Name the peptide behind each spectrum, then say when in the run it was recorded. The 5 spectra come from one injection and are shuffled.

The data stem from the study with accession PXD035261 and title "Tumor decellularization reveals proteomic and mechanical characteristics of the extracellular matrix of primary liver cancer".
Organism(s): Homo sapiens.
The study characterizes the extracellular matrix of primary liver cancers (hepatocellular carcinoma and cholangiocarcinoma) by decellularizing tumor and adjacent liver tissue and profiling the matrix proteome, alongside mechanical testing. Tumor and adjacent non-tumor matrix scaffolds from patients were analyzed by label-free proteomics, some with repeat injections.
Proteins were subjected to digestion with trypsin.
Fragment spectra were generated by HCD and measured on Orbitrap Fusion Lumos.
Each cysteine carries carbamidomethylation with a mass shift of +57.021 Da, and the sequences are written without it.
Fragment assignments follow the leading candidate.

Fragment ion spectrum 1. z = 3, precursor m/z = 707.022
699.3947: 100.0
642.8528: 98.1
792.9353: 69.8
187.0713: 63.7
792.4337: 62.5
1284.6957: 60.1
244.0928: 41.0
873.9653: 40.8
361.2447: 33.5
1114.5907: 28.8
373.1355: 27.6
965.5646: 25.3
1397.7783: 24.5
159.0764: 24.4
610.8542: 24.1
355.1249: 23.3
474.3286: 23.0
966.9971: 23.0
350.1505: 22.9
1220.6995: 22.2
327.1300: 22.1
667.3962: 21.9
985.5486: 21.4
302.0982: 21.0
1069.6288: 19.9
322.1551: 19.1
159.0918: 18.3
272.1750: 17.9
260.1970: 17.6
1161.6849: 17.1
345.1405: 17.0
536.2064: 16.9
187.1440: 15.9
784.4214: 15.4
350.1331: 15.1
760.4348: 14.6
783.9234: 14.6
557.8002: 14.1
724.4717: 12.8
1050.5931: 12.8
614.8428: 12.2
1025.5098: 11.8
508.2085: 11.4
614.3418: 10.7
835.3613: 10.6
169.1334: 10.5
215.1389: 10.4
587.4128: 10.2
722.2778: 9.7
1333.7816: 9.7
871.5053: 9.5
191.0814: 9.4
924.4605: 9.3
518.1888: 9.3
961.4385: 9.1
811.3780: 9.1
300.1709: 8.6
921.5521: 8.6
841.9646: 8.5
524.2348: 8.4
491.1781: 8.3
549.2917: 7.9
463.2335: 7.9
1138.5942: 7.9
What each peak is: y2 +LK at 260.1970, y3 +T at 361.2447, y4 +L at 474.3286, y5 +L at 587.4128, y6 +H at 724.4717, y7 +M[Oxidation] at 871.5053, y8 +N at 985.5486, y9 +Q[Deamidated] at 1114.5907, y9++ at 557.8002, y10++ +L at 614.3418, y11 +G at 1284.6957, y11++ at 642.8528, y12 +L at 1397.7783, y12++ at 699.3947, y13++ +W at 792.4337, y14++ +Y at 873.9653, y16++ +GE at 966.9971, b2 +AD at 187.0713, b3 +G at 244.0928, b4 +E at 373.1355, b6 +YW at 722.2778, b7 +L at 835.3613, y8-CH4SO at 921.5521, y9-CH4SO at 1050.5931, y9-NH3++ at 549.2917, y11-CH4SO at 1220.6995, y11-CH4SO++ at 610.8542, y12-CH4SO at 1333.7816, y12-CH4SO++ at 667.3962, y13-CH4SO++ at 760.4348, y13-NH3++ at 783.9234, y14-CH4SO++ at 841.9646, b4-H2O at 355.1249, b5-H2O at 518.1888, a2 at 159.0764, a4 at 345.1405, internal LT-CO at 187.1440, internal LT at 215.1389, internal WL-CO at 272.1750, internal WL at 300.1709, internal DGE at 302.0982, internal YW-CO at 322.1551, internal GEY at 350.1331, internal YW at 350.1505, internal YWL at 463.2335, immonium W at 159.0918, y10++ iso1 at 614.8428, y13-NH3++ iso1 at 784.4214, y13++ iso1 at 792.9353
Candidate: ADGEYWLGLQ[Deamidated]NM[Oxidation]HLLTLK 95%
RT: 97.0 min

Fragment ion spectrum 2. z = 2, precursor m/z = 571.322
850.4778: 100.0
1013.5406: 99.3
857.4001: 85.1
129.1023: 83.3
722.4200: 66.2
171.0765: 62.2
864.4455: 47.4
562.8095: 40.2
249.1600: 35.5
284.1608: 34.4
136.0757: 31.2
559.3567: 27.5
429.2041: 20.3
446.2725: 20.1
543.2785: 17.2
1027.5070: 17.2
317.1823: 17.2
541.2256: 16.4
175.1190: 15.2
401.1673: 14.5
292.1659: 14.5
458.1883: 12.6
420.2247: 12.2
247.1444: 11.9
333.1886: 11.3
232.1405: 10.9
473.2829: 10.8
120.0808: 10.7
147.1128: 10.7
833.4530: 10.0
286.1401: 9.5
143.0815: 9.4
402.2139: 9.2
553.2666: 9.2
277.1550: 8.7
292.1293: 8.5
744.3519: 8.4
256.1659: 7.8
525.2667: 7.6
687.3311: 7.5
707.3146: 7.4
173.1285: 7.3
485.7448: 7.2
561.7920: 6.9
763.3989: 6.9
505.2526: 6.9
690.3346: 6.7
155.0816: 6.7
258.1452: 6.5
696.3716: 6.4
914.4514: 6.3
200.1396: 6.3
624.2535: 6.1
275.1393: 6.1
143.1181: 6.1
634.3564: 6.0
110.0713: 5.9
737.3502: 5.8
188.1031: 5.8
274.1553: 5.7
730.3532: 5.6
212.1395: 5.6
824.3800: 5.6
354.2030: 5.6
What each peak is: y1 +R at 175.1190, y2 +G at 232.1405, y3 +T at 333.1886, y4 +L at 446.2725, y5 +L at 559.3567, y6 +Y at 722.4200, y7 +Q at 850.4778, y8 +Y at 1013.5406, b2 +KY at 292.1659, b3 +Q at 420.2247, b5 +YL at 696.3716, y7-NH3 at 833.4530, b2-H2O at 274.1553, b2-NH3 at 275.1393, b3-H2O at 402.2139, p-NH3++ at 562.8095, internal YL-CO at 249.1600, internal YL at 277.1550, internal YQ at 292.1293, immonium Y at 136.0757
Candidate: KYQYLLTGR 99%
RT: 45.3 min

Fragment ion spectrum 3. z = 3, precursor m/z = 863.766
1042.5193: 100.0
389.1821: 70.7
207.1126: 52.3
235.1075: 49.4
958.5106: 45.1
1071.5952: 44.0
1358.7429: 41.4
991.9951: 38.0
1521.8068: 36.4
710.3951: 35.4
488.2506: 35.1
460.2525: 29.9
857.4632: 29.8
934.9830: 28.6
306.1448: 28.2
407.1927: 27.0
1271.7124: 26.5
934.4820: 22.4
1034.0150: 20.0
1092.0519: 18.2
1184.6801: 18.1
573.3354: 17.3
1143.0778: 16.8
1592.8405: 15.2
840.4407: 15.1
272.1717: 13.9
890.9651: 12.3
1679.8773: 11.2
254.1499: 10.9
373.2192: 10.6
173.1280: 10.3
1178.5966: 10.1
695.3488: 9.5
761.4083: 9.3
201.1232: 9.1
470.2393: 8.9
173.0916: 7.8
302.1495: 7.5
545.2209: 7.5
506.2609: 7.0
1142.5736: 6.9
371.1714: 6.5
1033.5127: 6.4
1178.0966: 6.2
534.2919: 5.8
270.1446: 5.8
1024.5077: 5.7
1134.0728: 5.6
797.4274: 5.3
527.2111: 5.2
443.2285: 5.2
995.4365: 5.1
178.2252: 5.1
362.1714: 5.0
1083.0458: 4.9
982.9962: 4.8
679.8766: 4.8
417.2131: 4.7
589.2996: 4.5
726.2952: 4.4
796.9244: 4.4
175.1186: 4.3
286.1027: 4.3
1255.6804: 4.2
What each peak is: y1 +R at 175.1186, y2 +P at 272.1717, y3 +T at 373.2192, y4 +S at 460.2525, y5 +L at 573.3354, y6 +H at 710.3951, y7 +F at 857.4632, y8 +T at 958.5106, y9 +L at 1071.5952, y10 +L at 1184.6801, y11 +S at 1271.7124, y12 +S at 1358.7429, y12++ at 679.8766, y13 +Y at 1521.8068, y13++ at 761.4083, y14 +A at 1592.8405, y14++ at 796.9244, y15 +S at 1679.8773, y15++ at 840.4407, y16++ +T at 890.9651, y17++ +S at 934.4820, y18++ +D at 991.9951, y19++ +T at 1042.5193, y20++ +V at 1092.0519, y21++ +T at 1142.5736, y22++ +A at 1178.0966, b2 +SF at 235.1075, b3 +A at 306.1448, b4 +T at 407.1927, b5 +V at 506.2609, y4-NH3 at 443.2285, y18-H2O++ at 982.9962, y19-H2O++ at 1033.5127, y19-NH3++ at 1034.0150, y20-H2O++ at 1083.0458, y21-NH3++ at 1134.0728, b4-H2O at 389.1821, b5-H2O at 488.2506, b6-H2O at 589.2996, a2 at 207.1126, internal AT at 173.0916, internal TV-CO at 173.1280, internal TV at 201.1232, y14++ iso1 at 797.4274, y17++ iso1 at 934.9830, y21++ iso1 at 1143.0778, y22++ iso1 at 1178.5966
Candidate: SFATVTDSTSAYSSLLTFHLSTPR 99%
RT: 101.9 min

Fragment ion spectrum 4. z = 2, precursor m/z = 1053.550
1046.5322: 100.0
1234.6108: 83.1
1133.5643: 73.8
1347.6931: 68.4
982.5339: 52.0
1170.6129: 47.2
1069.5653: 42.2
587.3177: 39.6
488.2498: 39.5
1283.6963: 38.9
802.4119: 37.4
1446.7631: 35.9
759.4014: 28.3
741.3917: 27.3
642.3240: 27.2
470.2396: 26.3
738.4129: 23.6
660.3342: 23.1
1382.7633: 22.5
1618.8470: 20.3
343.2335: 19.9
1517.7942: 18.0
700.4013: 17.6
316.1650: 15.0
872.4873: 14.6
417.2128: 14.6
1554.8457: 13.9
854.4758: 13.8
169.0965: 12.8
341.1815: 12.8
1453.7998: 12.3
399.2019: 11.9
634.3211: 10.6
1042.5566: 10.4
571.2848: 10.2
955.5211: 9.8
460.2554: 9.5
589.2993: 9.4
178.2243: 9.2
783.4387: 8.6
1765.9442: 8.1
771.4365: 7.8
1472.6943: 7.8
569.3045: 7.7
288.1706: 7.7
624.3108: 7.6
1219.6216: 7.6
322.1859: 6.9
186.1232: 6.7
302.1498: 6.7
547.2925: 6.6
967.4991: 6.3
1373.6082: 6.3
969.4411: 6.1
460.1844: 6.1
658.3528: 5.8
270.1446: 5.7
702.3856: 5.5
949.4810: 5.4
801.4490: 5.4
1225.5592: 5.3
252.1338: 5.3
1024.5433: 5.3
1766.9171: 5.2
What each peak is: y3 +PVK at 343.2335, y5 +GM[Oxidation] at 547.2925, y6 +S at 634.3211, y8 +PA at 802.4119, y9 +F at 949.4810, y10 +P at 1046.5322, y11 +S at 1133.5643, y12 +T at 1234.6108, y13 +L at 1347.6931, y14 +V at 1446.7631, y15 +A at 1517.7942, y16 +T at 1618.8470, y19++ +PAF at 967.4991, b3 +ATP at 270.1446, b4 +A at 341.1815, b5 +F at 488.2498, b6 +T at 589.2993, b7 +A at 660.3342, b8 +V at 759.4014, b9 +L at 872.4873, y8-CH4SO at 738.4129, y10-CH4SO at 982.5339, y11-CH4SO at 1069.5653, y12-CH4SO at 1170.6129, y13-CH4SO at 1283.6963, y14-CH4SO at 1382.7633, y15-CH4SO at 1453.7998, y16-CH4SO at 1554.8457, b3-H2O at 252.1338, b5-H2O at 470.2396, b6-H2O at 571.2848, b7-H2O at 642.3240, b8-H2O at 741.3917, b9-H2O at 854.4758, b10-H2O at 955.5211, b11-H2O at 1042.5566, a5 at 460.2554, internal PA at 169.0965, internal PAF at 316.1650, internal TPAF at 417.2128, internal PASGM[Oxidation] at 460.1844, internal PAFTAV at 587.3177
Candidate: ATPAFTAVLTSPFPASGM[Oxidation]PVK 98%
RT: 97.4 min

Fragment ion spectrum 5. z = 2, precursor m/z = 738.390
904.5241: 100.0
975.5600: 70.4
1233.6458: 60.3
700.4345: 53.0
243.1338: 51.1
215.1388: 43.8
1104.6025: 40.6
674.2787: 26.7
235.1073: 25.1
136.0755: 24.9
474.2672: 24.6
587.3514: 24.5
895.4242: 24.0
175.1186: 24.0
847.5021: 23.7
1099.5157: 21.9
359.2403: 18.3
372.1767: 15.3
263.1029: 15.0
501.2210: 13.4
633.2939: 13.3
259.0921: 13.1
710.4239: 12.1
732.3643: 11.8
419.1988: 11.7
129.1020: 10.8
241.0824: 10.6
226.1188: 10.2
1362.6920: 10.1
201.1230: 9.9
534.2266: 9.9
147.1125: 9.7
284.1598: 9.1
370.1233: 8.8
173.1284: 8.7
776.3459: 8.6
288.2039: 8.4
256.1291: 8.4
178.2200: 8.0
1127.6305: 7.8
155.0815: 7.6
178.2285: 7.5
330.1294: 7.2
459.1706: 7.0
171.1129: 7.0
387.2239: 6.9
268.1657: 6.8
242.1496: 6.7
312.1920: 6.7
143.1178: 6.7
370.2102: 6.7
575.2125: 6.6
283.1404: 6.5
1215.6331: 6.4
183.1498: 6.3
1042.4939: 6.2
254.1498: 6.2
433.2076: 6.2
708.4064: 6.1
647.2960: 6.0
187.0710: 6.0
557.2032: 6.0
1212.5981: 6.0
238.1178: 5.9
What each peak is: y1 +R at 175.1186, y2 +L at 288.2039, y3 +A at 359.2403, y4 +D at 474.2672, y5 +I at 587.3514, y6 +L at 700.4345, y7 +F at 847.5021, y8 +G at 904.5241, y9 +A at 975.5600, y10 +E at 1104.6025, y11 +E at 1233.6458, y12 +Q[Deamidated] at 1362.6920, b2 +IQ[Deamidated] at 243.1338, b3 +E at 372.1767, b4 +E at 501.2210, b7 +AGF at 776.3459, y11-H2O at 1215.6331, a2 at 215.1388, internal DA at 187.0710, internal Q[Deamidated]E-H2O at 241.0824, internal Q[Deamidated]E at 259.0921, internal EEA at 330.1294, internal Q[Deamidated]EEA at 459.1706
Candidate: IQ[Deamidated]EEAGFLIDALR 99%
RT: 101.2 min